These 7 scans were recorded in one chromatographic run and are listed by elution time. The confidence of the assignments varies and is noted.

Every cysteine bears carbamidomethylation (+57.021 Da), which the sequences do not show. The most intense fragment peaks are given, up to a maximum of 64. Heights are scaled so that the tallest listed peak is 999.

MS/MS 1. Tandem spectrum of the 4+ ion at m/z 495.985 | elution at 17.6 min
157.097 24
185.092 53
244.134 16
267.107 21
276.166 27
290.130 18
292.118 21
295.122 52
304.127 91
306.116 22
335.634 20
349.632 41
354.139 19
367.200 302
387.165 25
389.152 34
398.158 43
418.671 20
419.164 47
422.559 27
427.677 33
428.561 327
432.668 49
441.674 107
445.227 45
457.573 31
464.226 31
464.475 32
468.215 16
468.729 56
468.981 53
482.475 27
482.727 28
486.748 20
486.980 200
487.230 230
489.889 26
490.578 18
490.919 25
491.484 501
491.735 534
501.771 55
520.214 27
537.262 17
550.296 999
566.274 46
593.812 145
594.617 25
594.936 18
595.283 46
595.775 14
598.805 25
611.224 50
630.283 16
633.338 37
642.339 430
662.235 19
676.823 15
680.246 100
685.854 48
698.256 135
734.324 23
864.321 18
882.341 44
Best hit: EHSPCSPSPLGRPSSETR (confidence 99%)
Calculated mass: 1979.9119 Da; Share of listed intensity explained: 75%; Residues the ladder does not order: E1-H2, P4-C5, G11-E16, T17-R18
Peak labels:
157.097 24 int. SP-CO
185.092 53 int. SP
244.134 16 ?
267.107 21 b2
276.166 27 y2
290.130 18 ?
292.118 21 ?
295.122 52 ?
304.127 91 ?
306.116 22 b5(2+)
335.634 20 ?
349.632 41 b6(2+)
354.139 19 b3
367.200 302 y10(3+)
387.165 25 ?
389.152 34 b7-H2O(2+)
398.158 43 b7(2+)
418.671 20 ?
419.164 47 ?
422.559 27 ?
427.677 33 ?
428.561 327 y12(3+)
432.668 49 b8-H2O(2+)
441.674 107 b8(2+)
445.227 45 y8(2+)
457.573 31 y13(3+)
464.226 31 ?
464.475 32 ?
468.215 16 ?
468.729 56 ?
468.981 53 ?
482.475 27 ?
482.727 28 ?
486.748 20 ?
486.980 200 ?
487.230 230 ?
489.889 26 ?
490.578 18 ?
490.919 25 ?
491.484 501 parent-H2O(4+)
491.735 534 parent-H2O(4+)+i
501.771 55 y9(2+)
520.214 27 ?
537.262 17 ?
550.296 999 y10(2+)
566.274 46 ?
593.812 145 y11(2+)
594.617 25 ?
594.936 18 ?
595.283 46 ?
595.775 14 ?
598.805 25 ?
611.224 50 b5
630.283 16 ?
633.338 37 y12-H2O(2+)
642.339 430 y12(2+)
662.235 19 ?
676.823 15 ?
680.246 100 b6-H2O
685.854 48 y13(2+)
698.256 135 b6
734.324 23 ?
864.321 18 ?
882.341 44 b8

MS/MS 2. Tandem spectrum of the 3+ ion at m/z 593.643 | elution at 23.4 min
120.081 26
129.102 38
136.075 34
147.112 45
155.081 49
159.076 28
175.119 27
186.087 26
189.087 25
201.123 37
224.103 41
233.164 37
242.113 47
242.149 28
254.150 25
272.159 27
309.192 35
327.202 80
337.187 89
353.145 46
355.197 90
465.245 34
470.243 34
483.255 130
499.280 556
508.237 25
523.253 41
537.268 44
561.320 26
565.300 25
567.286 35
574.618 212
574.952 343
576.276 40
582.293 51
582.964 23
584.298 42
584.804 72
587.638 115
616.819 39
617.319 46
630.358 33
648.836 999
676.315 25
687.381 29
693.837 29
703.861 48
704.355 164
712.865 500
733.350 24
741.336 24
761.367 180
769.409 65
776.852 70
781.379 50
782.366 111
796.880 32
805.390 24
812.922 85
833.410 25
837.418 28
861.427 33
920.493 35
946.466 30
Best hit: GPSLQPSDPSLGRQPSR (confidence 90%)
Calculated mass: 1777.9071 Da; Share of listed intensity explained: 60%; Residues the ladder does not order: G1-P2, P6-D8, P9-S16
Peak labels:
120.081 26 ?
129.102 38 ?
136.075 34 ?
147.112 45 ?
155.081 49 b2
159.076 28 ?
175.119 27 y1
186.087 26 ?
189.087 25 ?
201.123 37 int. SL
224.103 41 b3-H2O
233.164 37 ?
242.113 47 b3
242.149 28 int. LQ
254.150 25 ?
272.159 27 ?
309.192 35 ?
327.202 80 a4
337.187 89 b4-H2O
353.145 46 ?
355.197 90 b4
465.245 34 b5-H2O
470.243 34 ?
483.255 130 b5
499.280 556 y9(2+)
508.237 25 ?
523.253 41 ?
537.268 44 ?
561.320 26 ?
565.300 25 ?
567.286 35 ?
574.618 212 ?
574.952 343 ?
576.276 40 ?
582.293 51 ?
582.964 23 ?
584.298 42 ?
584.804 72 ?
587.638 115 parent-H2O(3+)
616.819 39 ?
617.319 46 ?
630.358 33 ?
648.836 999 y12(2+)
676.315 25 ?
687.381 29 ?
693.837 29 ?
703.861 48 y13-H2O(2+)
704.355 164 y13-NH3(2+)
712.865 500 y13(2+)
733.350 24 ?
741.336 24 ?
761.367 180 ?
769.409 65 y14(2+)
776.852 70 ?
781.379 50 ?
782.366 111 b8
796.880 32 ?
805.390 24 ?
812.922 85 y15(2+)
833.410 25 ?
837.418 28 ?
861.427 33 ?
920.493 35 ?
946.466 30 ?

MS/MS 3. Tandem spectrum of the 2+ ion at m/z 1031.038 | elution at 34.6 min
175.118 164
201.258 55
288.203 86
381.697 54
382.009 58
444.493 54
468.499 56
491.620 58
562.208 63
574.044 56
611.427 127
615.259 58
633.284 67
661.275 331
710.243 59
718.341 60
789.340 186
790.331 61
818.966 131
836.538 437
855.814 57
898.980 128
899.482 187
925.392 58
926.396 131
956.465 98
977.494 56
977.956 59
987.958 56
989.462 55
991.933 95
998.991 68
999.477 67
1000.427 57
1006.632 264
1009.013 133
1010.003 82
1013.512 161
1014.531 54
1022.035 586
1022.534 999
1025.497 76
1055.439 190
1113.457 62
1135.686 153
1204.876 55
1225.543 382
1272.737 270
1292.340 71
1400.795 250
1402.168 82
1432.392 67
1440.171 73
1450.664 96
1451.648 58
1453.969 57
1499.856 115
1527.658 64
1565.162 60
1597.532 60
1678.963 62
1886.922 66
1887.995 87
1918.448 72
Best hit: YTCHVQHEGLPQPLILR (confidence 99%)
Calculated mass: 2060.0626 Da; Share of listed intensity explained: 65%; Residues the ladder does not order: Y1-T2, G9-L10, P11-Q12, P13-I15
Peak labels:
175.118 164 y1
201.258 55 ?
288.203 86 y2
381.697 54 ?
382.009 58 ?
444.493 54 ?
468.499 56 ?
491.620 58 ?
562.208 63 b4
574.044 56 ?
611.427 127 y5
615.259 58 ?
633.284 67 a5
661.275 331 b5
710.243 59 ?
718.341 60 ?
789.340 186 b6
790.331 61 ?
818.966 131 y14(2+)
836.538 437 y7
855.814 57 ?
898.980 128 y15(2+)
899.482 187 y15(2+)+i
925.392 58 ?
926.396 131 b7
956.465 98 ?
977.494 56 ?
977.956 59 ?
987.958 56 ?
989.462 55 ?
991.933 95 ?
998.991 68 ?
999.477 67 ?
1000.427 57 ?
1006.632 264 y9
1009.013 133 ?
1010.003 82 ?
1013.512 161 ?
1014.531 54 ?
1022.035 586 parent-H2O(2+)
1022.534 999 parent-NH3(2+)
1025.497 76 ?
1055.439 190 b8
1113.457 62 ?
1135.686 153 y10
1204.876 55 ?
1225.543 382 b10
1272.737 270 y11
1292.340 71 ?
1400.795 250 y12
1402.168 82 ?
1432.392 67 ?
1440.171 73 ?
1450.664 96 b12
1451.648 58 ?
1453.969 57 ?
1499.856 115 y13
1527.658 64 ?
1565.162 60 ?
1597.532 60 ?
1678.963 62 ?
1886.922 66 ?
1887.995 87 ?
1918.448 72 ?

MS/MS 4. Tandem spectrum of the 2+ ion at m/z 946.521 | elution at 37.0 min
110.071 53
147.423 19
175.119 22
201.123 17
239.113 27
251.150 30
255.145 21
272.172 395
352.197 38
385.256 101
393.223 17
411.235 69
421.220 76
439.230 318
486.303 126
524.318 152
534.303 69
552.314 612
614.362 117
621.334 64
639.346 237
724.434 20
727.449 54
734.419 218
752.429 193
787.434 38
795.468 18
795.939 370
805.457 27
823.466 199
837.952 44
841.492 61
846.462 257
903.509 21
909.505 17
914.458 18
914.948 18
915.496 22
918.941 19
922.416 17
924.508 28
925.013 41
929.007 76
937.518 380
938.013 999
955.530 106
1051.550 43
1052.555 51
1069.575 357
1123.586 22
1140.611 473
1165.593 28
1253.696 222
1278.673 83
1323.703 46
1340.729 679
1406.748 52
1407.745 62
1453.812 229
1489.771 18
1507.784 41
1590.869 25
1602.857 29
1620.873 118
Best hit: SLTHLSLANNNLQTLPR (confidence 99%)
Calculated mass: 1891.0276 Da; Share of listed intensity explained: 96%; Residues the ladder does not order: S1-L2
Peak labels:
110.071 53 Imm-H
147.423 19 ?
175.119 22 y1
201.123 17 b2
239.113 27 int. TH
251.150 30 int. HL
255.145 21 y2-NH3
272.172 395 y2
352.197 38 int. LTH
385.256 101 y3
393.223 17 ?
411.235 69 a4
421.220 76 b4-H2O
439.230 318 b4
486.303 126 y4
524.318 152 a5
534.303 69 b5-H2O
552.314 612 b5
614.362 117 y5
621.334 64 b6-H2O
639.346 237 b6
724.434 20 a7
727.449 54 y6
734.419 218 b7-H2O
752.429 193 b7
787.434 38 ?
795.468 18 a8
795.939 370 y14(2+)
805.457 27 b8-H2O
823.466 199 b8
837.952 44 y15-NH3(2+)
841.492 61 y7
846.462 257 y15(2+)
903.509 21 ?
909.505 17 ?
914.458 18 ?
914.948 18 ?
915.496 22 ?
918.941 19 ?
922.416 17 ?
924.508 28 ?
925.013 41 ?
929.007 76 ?
937.518 380 b9
938.013 999 parent-NH3(2+)
955.530 106 y8
1051.550 43 b10
1052.555 51 y9-NH3
1069.575 357 y9
1123.586 22 y10-NH3
1140.611 473 y10
1165.593 28 b11
1253.696 222 y11
1278.673 83 b12
1323.703 46 y12-NH3
1340.729 679 y12
1406.748 52 b13
1407.745 62 b13+i
1453.812 229 y13
1489.771 18 b14-H2O
1507.784 41 b14
1590.869 25 y14
1602.857 29 b15-H2O
1620.873 118 b15

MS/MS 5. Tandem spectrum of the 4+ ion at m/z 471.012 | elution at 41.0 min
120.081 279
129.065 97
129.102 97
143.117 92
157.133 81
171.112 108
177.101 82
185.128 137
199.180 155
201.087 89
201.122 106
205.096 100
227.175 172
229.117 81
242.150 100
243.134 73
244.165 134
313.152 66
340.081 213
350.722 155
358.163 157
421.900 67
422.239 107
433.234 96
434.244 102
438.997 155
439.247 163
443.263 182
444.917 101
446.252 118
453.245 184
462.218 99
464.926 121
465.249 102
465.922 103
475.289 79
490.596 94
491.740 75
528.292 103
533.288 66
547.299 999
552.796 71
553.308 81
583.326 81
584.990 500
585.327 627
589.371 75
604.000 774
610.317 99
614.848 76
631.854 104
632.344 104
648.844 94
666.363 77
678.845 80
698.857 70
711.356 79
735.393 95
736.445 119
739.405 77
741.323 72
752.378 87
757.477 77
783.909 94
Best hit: AGLGILHDIEGIRYEPK (confidence 99%)
Calculated mass: 1880.0156 Da; Share of listed intensity explained: 47%; Residues the ladder does not order: I9-E15, P16-K17
Peak labels:
120.081 279 ?
129.065 97 b2
129.102 97 y1-H2O
143.117 92 ?
157.133 81 ?
171.112 108 ?
177.101 82 ?
185.128 137 ?
199.180 155 ?
201.087 89 ?
201.122 106 ?
205.096 100 ?
227.175 172 ?
229.117 81 ?
242.150 100 b3
243.134 73 ?
244.165 134 y2
313.152 66 ?
340.081 213 ?
350.722 155 ?
358.163 157 int. DIE
421.900 67 ?
422.239 107 ?
433.234 96 ?
434.244 102 ?
438.997 155 y15(4+)
439.247 163 y15(4+)+i
443.263 182 ?
444.917 101 ?
446.252 118 ?
453.245 184 ?
462.218 99 ?
464.926 121 ?
465.249 102 ?
465.922 103 ?
475.289 79 ?
490.596 94 y12(3+)
491.740 75 ?
528.292 103 y13(3+)
533.288 66 ?
547.299 999 y14(3+)
552.796 71 y9(2+)
553.308 81 ?
583.326 81 ?
584.990 500 y15(3+)
585.327 627 y15(3+)+i
589.371 75 ?
604.000 774 y16(3+)
610.317 99 y10(2+)
614.848 76 ?
631.854 104 ?
632.344 104 ?
648.844 94 ?
666.363 77 ?
678.845 80 y11(2+)
698.857 70 ?
711.356 79 ?
735.393 95 y12(2+)
736.445 119 ?
739.405 77 ?
741.323 72 ?
752.378 87 ?
757.477 77 ?
783.909 94 ?

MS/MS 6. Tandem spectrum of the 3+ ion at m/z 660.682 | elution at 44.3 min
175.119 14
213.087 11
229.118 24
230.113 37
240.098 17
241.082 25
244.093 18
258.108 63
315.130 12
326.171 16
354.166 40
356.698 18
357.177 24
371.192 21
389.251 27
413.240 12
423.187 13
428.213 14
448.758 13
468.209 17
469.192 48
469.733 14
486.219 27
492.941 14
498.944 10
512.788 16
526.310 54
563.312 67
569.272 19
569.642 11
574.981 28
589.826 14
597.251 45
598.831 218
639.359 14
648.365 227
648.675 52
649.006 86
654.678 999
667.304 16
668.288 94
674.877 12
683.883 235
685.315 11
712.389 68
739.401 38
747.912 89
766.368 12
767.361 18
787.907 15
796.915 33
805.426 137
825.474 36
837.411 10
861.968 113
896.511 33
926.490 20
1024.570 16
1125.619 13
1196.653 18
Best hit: QELDQAVATQALWHTLR (confidence 99%)
Calculated mass: 1979.0225 Da; Share of listed intensity explained: 92%; Residues the ladder does not order: T15-L16
Peak labels:
175.119 14 y1
213.087 11 ?
229.118 24 int. LD
230.113 37 a2
240.098 17 b2-H2O
241.082 25 b2-NH3
244.093 18 int. DQ
258.108 63 b2
315.130 12 int. DQA
326.171 16 ?
354.166 40 b3-NH3
356.698 18 y5(2+)
357.177 24 int. LDQ
371.192 21 b3
389.251 27 y3
413.240 12 y6(2+)
423.187 13 ?
428.213 14 int. LDQA
448.758 13 y7(2+)
468.209 17 b4-H2O
469.192 48 b4-NH3
469.733 14 ?
486.219 27 b4
492.941 14 ?
498.944 10 ?
512.788 16 y8(2+)
526.310 54 y4
563.312 67 y9(2+)
569.272 19 ?
569.642 11 ?
574.981 28 y15(3+)
589.826 14 y10-H2O(2+)
597.251 45 b5-NH3
598.831 218 y10(2+)
639.359 14 y11-H2O(2+)
648.365 227 y11(2+)
648.675 52 ?
649.006 86 ?
654.678 999 parent-H2O(3+)
667.304 16 b6-H2O
668.288 94 b6-NH3
674.877 12 y12-H2O(2+)
683.883 235 y12(2+)
685.315 11 b6
712.389 68 y5
739.401 38 y13-NH3(2+)
747.912 89 y13(2+)
766.368 12 b7-H2O
767.361 18 b7-NH3
787.907 15 ?
796.915 33 y14-NH3(2+)
805.426 137 y14(2+)
825.474 36 y6
837.411 10 b8-H2O
861.968 113 y15(2+)
896.511 33 y7
926.490 20 y16(2+)
1024.570 16 y8
1125.619 13 y9
1196.653 18 y10

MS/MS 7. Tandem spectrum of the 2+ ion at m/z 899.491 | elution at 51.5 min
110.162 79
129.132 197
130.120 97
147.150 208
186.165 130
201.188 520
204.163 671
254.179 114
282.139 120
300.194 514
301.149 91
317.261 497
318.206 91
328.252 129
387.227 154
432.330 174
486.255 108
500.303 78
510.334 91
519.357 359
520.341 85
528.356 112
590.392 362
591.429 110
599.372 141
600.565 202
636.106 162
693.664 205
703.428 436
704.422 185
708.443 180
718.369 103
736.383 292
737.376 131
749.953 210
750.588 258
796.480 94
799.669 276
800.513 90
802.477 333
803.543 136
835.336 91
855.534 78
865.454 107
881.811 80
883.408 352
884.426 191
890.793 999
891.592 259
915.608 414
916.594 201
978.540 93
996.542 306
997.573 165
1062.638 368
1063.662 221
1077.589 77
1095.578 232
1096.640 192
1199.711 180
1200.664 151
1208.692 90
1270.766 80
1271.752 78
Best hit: EAVLDAHFLVLASDLGK (confidence 60%)
Peak labels:
110.162 79 ?
129.132 197 ?
130.120 97 ?
147.150 208 ?
186.165 130 ?
201.188 520 ?
204.163 671 ?
254.179 114 ?
282.139 120 b3-H2O
300.194 514 y3-NH3
301.149 91 ?
317.261 497 ?
318.206 91 ?
328.252 129 ?
387.227 154 ?
432.330 174 ?
486.255 108 ?
500.303 78 ?
510.334 91 ?
519.357 359 ?
520.341 85 ?
528.356 112 ?
590.392 362 ?
591.429 110 ?
599.372 141 ?
600.565 202 ?
636.106 162 ?
693.664 205 ?
703.428 436 ?
704.422 185 ?
708.443 180 ?
718.369 103 ?
736.383 292 ?
737.376 131 ?
749.953 210 ?
750.588 258 ?
796.480 94 ?
799.669 276 ?
800.513 90 ?
802.477 333 y8
803.543 136 ?
835.336 91 ?
855.534 78 ?
865.454 107 ?
881.811 80 ?
883.408 352 ?
884.426 191 ?
890.793 999 ?
891.592 259 ?
915.608 414 ?
916.594 201 ?
978.540 93 ?
996.542 306 ?
997.573 165 ?
1062.638 368 y10
1063.662 221 ?
1077.589 77 b10-H2O
1095.578 232 b10
1096.640 192 ?
1199.711 180 ?
1200.664 151 ?
1208.692 90 ?
1270.766 80 ?
1271.752 78 ?

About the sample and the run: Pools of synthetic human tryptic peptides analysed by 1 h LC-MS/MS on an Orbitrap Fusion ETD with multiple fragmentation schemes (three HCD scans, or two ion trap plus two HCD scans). Conditions of this sample: run type: standard. How were the ions fragmented? By HCD. The peptides are synthetic standards.